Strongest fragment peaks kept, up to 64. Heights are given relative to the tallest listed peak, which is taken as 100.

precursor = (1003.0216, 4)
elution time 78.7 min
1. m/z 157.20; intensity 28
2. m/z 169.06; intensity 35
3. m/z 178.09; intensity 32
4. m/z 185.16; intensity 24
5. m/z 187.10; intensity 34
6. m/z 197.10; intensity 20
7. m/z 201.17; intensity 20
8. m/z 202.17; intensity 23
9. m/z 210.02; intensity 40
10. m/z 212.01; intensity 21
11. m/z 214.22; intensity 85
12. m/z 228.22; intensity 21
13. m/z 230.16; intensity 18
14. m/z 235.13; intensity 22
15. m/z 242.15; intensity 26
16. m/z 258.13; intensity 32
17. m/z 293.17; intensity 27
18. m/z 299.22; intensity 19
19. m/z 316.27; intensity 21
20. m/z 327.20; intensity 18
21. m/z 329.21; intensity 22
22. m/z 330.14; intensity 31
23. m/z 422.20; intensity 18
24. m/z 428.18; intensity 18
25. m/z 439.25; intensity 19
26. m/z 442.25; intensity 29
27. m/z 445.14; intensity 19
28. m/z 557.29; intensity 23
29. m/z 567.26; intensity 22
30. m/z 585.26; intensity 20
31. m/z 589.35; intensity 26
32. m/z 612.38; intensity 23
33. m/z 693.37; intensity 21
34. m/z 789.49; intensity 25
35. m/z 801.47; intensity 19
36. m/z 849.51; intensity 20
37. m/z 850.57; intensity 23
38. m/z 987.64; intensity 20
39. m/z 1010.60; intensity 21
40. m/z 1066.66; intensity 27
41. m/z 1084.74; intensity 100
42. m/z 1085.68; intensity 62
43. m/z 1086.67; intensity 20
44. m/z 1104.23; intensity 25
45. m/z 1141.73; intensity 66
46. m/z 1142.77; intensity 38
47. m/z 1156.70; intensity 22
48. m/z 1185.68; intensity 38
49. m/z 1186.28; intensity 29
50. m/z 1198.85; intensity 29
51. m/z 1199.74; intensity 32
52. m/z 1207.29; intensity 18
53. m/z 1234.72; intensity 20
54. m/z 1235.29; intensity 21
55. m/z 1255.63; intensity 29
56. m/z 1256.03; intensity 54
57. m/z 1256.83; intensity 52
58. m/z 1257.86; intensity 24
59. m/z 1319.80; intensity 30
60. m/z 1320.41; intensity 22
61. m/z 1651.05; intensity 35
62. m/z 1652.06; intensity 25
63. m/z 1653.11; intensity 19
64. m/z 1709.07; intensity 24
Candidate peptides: {"[+57.0215]-AISNNEADAVTLDGGLVYEAGLKPNNLKPVVAEFHGTK": 0.40}
Measured neutral mass: 4008.057 Da
Matched peaks: 214.22 a2; 242.15 b2; 329.21 b3; 442.25 y4; 445.14 y8^2+; 557.29 b5; 589.35 y5; 789.49 y7; 987.64 y9; 1010.60 y19^2+; 1084.74 y10; 1085.68 y10 isotope; 1156.70 y21^2+; 1319.80 y25^2+; 1651.05 y15; 1652.06 y15 isotope

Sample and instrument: The proteins were cleaved with trypsin. The experiment used HCD for fragmentation. Fragment m/z values are accurate only to about 0.5.